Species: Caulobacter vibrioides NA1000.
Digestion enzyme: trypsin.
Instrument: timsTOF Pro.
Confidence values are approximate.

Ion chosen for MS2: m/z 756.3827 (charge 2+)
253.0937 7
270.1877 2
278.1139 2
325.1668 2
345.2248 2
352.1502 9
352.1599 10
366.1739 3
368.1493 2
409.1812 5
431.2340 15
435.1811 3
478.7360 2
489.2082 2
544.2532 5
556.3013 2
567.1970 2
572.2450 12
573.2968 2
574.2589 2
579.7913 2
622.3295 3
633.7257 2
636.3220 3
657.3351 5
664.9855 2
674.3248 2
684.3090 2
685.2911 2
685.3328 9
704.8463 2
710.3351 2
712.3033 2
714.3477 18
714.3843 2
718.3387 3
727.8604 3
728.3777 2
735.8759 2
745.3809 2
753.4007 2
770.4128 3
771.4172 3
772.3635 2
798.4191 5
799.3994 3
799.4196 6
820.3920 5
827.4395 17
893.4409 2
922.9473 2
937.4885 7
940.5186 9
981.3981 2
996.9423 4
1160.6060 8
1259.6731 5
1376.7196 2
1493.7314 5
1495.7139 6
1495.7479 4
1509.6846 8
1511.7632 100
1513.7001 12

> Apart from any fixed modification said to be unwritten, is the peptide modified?
Negative.

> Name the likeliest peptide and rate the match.
HDVGYILPADGQAR
How sure: 99%

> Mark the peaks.
precursor at 1511.76 | y7 at 714.35 | y8 at 827.44 | y4 at 431.23 | b5 at 572.25 | b3 at 352.16 | b6 at 685.33 | y9 at 940.52 | y11 at 1160.61 | b2 at 253.09 | a5 at 544.25 | a6 at 657.34 | b7 at 798.42 | y12 at 1259.67 | b4 at 409.18 | a7 at 770.41

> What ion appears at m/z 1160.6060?
m/z 1160.6060 is assigned as y11, that is, the last 11 residues (GYILPADGQAR), charge 1+.

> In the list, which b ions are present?
b2, b3, b4, b5, b6 and b7.

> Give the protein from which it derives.
Lipopolysaccharide biosynthesis protein (CCNA_00667, A0A0H3C6B7), residues 328 to 341.

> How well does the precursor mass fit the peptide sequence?
Since the calculated m/z is 756.3837, the error works out to -1.3 ppm.